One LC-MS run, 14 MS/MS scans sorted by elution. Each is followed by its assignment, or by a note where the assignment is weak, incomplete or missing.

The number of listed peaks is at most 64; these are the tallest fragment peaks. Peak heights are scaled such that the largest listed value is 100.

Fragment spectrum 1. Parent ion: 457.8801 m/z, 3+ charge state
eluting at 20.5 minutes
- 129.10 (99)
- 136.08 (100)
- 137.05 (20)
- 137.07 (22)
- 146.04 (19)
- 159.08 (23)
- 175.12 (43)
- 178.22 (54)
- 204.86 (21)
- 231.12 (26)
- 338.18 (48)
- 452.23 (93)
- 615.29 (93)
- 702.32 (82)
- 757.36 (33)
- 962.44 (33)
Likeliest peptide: KHESTSSYNYR
ID confidence: near certain
Interpreted peaks:
175.12 → y_1 +R
338.18 → y_2 +Y
452.23 → y_3 +N
615.29 → y_4 +Y
702.32 → y_5 +S
136.08 → imm. Y

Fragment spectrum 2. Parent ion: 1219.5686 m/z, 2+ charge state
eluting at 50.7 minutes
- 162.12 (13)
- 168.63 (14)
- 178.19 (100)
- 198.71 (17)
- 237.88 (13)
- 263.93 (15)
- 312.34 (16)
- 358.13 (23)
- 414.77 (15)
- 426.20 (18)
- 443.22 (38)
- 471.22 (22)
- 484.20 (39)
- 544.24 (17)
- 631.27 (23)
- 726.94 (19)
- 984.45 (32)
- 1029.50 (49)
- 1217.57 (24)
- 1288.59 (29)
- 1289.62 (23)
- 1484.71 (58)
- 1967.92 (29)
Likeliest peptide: AGDNIPEEQPVASTPTTVSD(-h2o)GENK
ID confidence: long shot
Interpreted peaks:
544.24 → y_5
631.27 → y_6 +S
1029.50 → y_10
1217.57 → y_12 +ST
1288.59 → y_13 +A
1484.71 → y_15 +PV
1967.92 → y_19
984.45 → y_19^2
358.13 → b_4
471.22 → b_5 +I
443.22 → a_5
484.20 → internal PEEQ

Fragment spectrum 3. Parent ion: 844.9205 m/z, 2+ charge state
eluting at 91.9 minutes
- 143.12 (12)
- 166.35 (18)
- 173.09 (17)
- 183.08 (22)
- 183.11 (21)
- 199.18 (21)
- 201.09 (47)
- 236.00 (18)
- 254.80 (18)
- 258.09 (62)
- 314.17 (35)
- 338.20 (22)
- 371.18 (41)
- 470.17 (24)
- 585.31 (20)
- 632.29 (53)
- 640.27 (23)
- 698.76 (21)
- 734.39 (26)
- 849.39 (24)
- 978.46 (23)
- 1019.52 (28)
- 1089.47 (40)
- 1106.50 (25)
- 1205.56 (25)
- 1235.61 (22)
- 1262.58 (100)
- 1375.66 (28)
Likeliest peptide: EALLGVQED(-h2o)VDEYVK
ID confidence: toss-up
Not ruled out: EALLGVQEDVD(-h2o)EYVK (toss-up); EALLGVQEDVDE(-h2o)YVK (long shot)
Localization is not certain.
Interpreted peaks (best match):
849.39 → y_7
978.46 → y_8 +E
1106.50 → y_9 +Q
1205.56 → y_10 +V
1262.58 → y_11 +G
1375.66 → y_12 +L
201.09 → b_2 +EA
314.17 → b_3 +L
1089.47 → y_9-17
183.08 → b_2-18
1019.52 → b_10-17
173.09 → a_2

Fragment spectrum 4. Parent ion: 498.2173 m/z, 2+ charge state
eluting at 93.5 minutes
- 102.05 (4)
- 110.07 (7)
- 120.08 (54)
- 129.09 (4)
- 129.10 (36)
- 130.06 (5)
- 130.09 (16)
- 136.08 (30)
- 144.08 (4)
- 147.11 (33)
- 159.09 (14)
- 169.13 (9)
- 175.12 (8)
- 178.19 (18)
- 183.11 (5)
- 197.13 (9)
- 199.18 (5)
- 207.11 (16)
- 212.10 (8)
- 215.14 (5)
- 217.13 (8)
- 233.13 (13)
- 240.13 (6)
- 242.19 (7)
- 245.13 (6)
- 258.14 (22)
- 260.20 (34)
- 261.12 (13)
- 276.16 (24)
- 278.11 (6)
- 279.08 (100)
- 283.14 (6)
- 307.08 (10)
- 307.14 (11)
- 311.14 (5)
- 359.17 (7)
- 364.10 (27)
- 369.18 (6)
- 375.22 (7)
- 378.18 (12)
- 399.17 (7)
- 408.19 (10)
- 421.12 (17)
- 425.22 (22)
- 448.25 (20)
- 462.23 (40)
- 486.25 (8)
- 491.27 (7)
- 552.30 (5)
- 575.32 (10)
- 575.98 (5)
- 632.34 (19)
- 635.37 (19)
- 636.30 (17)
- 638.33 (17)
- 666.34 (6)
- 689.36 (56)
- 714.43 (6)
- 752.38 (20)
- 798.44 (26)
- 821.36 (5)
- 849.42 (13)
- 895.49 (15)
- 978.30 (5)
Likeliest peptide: C(pyrocam)YGGLWEK
ID confidence: likely
Interpreted peaks:
147.11 → y_1 +K
276.16 → y_2 +E
462.23 → y_3 +W
575.32 → y_4 +L
632.34 → y_5 +G
689.36 → y_6 +G
307.08 → b_2 +C(pyrocam)Y
364.10 → b_3 +G
421.12 → b_4 +G
129.10 → y_1-18
130.09 → y_1-17
258.14 → y_2-18
279.08 → a_2
278.11 → internal YGG
102.05 → imm. E
136.08 → imm. Y
159.09 → imm. W

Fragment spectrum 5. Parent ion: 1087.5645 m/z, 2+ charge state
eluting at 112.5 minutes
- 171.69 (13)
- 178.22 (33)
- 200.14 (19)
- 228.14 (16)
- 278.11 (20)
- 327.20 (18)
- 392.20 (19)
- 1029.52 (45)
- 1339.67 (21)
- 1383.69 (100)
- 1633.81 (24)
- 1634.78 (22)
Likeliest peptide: NLVTISYPSGIPD(-h2o)GQLQAYR
ID confidence: long shot
Interpreted peaks:
1029.52 → y_9
1383.69 → y_13
1633.81 → y_15 +SY
228.14 → b_2 +NL
327.20 → b_3 +V
1339.67 → b_13
200.14 → a_2

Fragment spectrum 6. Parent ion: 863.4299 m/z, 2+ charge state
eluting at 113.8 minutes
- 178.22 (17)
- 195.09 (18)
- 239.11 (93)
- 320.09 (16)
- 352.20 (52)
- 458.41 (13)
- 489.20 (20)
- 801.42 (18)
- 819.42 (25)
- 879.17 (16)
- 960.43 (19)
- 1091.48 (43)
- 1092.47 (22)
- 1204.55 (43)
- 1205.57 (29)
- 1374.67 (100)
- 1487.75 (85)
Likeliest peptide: THLGLIMD(-h2o)GWNSMIR
ID confidence: long shot
Not ruled out: THLGLIMDGWNS(-h2o)MIR (long shot)
Localization is not certain.
Interpreted peaks (best match):
960.43 → y_8
1091.48 → y_9 +M
1204.55 → y_10 +I
1374.67 → y_12 +GL
1487.75 → y_13 +L
239.11 → b_2 +TH
352.20 → b_3 +L

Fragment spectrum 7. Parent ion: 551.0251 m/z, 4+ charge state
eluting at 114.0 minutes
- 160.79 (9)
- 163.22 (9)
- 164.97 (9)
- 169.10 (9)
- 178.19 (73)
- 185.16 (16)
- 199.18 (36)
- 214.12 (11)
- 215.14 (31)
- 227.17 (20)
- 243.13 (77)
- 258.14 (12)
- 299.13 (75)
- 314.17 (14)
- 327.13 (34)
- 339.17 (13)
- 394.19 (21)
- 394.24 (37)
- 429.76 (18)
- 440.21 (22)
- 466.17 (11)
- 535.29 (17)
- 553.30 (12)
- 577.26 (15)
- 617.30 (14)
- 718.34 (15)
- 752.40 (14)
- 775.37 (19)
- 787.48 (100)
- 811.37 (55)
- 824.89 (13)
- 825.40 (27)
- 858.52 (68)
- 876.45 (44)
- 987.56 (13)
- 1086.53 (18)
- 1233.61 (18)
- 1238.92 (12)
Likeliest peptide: TD(-h2o)GALLVNAMFFKPHWDEK
ID confidence: toss-up
Not ruled out: T(-h2o)DGALLVNAMFFKPHWDEK (long shot)
Localization is not certain.
Interpreted peaks (best match):
577.26 → y_4
811.37 → y_6 +PH
1086.53 → y_8 +FK
1233.61 → y_9 +F
617.30 → y_9^2
718.34 → y_11^2 +AM
775.37 → y_12^2 +N
824.89 → y_13^2 +V
327.13 → b_4
440.21 → b_5 +L
553.30 → b_6 +L
258.14 → y_2-18
535.29 → b_6-18
299.13 → a_4
339.17 → internal D(-h2o)GAL

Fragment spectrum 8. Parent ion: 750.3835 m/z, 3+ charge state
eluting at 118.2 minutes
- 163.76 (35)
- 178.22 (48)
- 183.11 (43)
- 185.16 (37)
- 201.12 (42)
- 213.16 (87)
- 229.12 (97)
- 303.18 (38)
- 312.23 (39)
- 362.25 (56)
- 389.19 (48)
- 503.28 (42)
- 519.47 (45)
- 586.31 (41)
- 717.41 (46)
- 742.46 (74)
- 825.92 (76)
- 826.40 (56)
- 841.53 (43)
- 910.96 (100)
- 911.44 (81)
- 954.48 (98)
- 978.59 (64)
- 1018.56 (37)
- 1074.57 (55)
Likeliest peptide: LDLSGLTD(-h2o)DETEHVLQVVQR
ID confidence: long shot
Not ruled out: LDLSGLTDD(-h2o)ETEHVLQVVQR (long shot); LDLSGLT(-h2o)DDETEHVLQVVQR (long shot); LDLSGLTDDET(-h2o)EHVLQVVQR (long shot)
Localization is not certain.
Interpreted peaks (best match):
303.18 → y_2 +QR
742.46 → y_6
841.53 → y_7 +V
978.59 → y_8 +H
825.92 → y_14^2
910.96 → y_16^2 +GL
954.48 → y_17^2 +S
229.12 → b_2 +LD
201.12 → a_2
185.16 → internal VL-28
213.16 → internal VL

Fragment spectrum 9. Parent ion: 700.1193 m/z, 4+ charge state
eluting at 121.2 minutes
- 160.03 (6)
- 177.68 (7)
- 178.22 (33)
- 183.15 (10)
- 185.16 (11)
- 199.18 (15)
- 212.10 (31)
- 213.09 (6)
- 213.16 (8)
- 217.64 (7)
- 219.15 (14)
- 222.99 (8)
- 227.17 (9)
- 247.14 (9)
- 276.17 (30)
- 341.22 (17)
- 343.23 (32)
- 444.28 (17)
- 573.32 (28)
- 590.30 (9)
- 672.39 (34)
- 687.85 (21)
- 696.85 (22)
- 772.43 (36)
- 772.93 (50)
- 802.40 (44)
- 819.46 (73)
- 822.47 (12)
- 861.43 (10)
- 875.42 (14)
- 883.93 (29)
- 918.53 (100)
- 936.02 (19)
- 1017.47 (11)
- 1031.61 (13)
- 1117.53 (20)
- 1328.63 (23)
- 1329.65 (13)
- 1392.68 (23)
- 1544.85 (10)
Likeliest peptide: FKPS(fo)YVHSFGLTPNYIVFVETPVK
ID confidence: long shot
Not ruled out: FKPSYVHS(fo)FGLTPNYIVFVETPVK (long shot)
Localization is not certain.
Interpreted peaks (best match):
343.23 → y_3 +PVK
444.28 → y_4 +T
573.32 → y_5 +E
672.39 → y_6 +V
819.46 → y_7 +F
918.53 → y_8 +V
1031.61 → y_9 +I
276.17 → b_2 +FK
696.85 → b_12^2
802.40 → b_14^2 +PN
883.93 → b_15^2 +Y
687.85 → b_12-18^2
875.42 → b_15-17^2
185.16 → internal IV-28
212.10 → internal PN
213.09 → internal PS(fo)
213.16 → internal IV
219.15 → internal VF-28
247.14 → internal VF

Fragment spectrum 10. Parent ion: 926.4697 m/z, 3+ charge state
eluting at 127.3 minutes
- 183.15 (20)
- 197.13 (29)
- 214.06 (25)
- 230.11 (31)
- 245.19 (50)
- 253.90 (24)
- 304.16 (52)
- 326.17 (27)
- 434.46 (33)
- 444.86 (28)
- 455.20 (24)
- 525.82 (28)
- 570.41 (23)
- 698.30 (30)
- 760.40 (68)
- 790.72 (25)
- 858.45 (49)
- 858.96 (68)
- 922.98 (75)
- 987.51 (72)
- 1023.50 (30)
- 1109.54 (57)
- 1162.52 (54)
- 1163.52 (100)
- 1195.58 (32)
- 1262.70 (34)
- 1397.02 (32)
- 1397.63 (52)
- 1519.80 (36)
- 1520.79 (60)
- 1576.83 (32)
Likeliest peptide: VVEKDNDVLLHWAPVEEAGDSTQIL
ID confidence: very likely
Interpreted peaks:
245.19 → y_2 +IL
1262.70 → b_11
1519.80 → b_13 +WA
760.40 → b_13^2
858.45 → b_15^2 +PV
922.98 → b_16^2 +E
987.51 → b_17^2 +E
326.17 → internal PVE
858.96 → b_15^2 M+1

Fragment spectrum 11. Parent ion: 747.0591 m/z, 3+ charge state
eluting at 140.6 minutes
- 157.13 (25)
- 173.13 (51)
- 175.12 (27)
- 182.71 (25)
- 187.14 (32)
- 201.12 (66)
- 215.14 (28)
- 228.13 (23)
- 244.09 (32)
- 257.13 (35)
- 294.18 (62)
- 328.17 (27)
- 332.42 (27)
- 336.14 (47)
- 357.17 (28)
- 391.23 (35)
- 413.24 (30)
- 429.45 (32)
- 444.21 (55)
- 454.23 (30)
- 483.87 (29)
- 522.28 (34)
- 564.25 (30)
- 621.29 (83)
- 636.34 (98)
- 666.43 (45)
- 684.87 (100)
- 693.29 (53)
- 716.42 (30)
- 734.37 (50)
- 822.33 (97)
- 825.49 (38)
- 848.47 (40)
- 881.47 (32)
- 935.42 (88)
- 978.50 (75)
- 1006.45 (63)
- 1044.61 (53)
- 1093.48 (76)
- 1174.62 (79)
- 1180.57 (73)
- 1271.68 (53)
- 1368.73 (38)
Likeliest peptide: SINELSQVPPPVMLLPDDFK
ID confidence: very likely
Interpreted peaks:
294.18 → y_2 +FK
621.29 → y_5 +PDD
734.37 → y_6 +L
978.50 → y_8 +ML
1174.62 → y_10 +PV
1271.68 → y_11 +P
636.34 → y_11^2
1368.73 → y_12 +P
684.87 → y_12^2
201.12 → b_2 +SI
444.21 → b_4 +NE
173.13 → a_2
328.17 → internal PVM
357.17 → internal INE
391.23 → internal VPPP
522.28 → internal PPPVM

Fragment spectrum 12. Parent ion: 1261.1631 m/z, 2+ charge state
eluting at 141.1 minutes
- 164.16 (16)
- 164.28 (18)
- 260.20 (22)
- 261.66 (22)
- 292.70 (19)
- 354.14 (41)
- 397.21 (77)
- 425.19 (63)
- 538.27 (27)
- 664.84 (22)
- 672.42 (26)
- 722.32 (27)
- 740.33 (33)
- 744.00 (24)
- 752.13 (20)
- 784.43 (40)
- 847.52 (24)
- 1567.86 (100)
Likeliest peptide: C(pyrocam)IPALDSLTPANEDQKIGIEIIK
ID confidence: long shot
Interpreted peaks:
260.20 → y_2 +IK
672.42 → y_6
1567.86 → y_14
784.43 → y_14^2
354.14 → b_3 +C(pyrocam)IP
425.19 → b_4 +A
538.27 → b_5 +L
740.33 → b_7 +DS
722.32 → b_7-18
397.21 → internal PALD

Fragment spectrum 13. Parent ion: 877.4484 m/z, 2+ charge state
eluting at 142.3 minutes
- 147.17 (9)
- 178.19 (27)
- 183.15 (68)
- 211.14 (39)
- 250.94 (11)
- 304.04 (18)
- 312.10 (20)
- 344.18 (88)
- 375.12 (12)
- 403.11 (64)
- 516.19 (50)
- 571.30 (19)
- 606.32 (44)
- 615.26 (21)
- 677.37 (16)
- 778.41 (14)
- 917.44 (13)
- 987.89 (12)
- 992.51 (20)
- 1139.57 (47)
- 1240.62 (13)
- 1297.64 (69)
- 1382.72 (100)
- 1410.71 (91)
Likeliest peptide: RLWDVSC(cam)D(-h2o)LLGLPID
ID confidence: long shot
Interpreted peaks:
344.18 → y_3 +PID
571.30 → b_4
917.44 → b_7 +VSC(cam)
1240.62 → b_10 +D(-h2o)LL
1297.64 → b_11 +G
1410.71 → b_12 +L
1382.72 → a_12

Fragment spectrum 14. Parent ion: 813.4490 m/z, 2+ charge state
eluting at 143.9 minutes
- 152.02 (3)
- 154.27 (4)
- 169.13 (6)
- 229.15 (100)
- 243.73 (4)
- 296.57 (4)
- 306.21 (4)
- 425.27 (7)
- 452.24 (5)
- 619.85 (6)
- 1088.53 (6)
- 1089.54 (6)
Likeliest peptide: GAILNISSGSGMLPVPL
ID confidence: toss-up
Interpreted peaks:
229.15 → y_2 +PL
425.27 → y_4 +PV
1088.53 → b_12
452.24 → b_5-17
1089.54 → b_12 M+1

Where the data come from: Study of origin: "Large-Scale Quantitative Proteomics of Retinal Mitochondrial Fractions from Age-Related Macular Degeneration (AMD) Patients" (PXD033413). Sample source (organism): Homo sapiens. The sample: material: retinal pigment epithelium, organelle-enriched fraction; clinical group: no AMD (Minnesota Grading System stage 1). The peptides result from digestion with trypsin. Recorded on Orbitrap Fusion Lumos.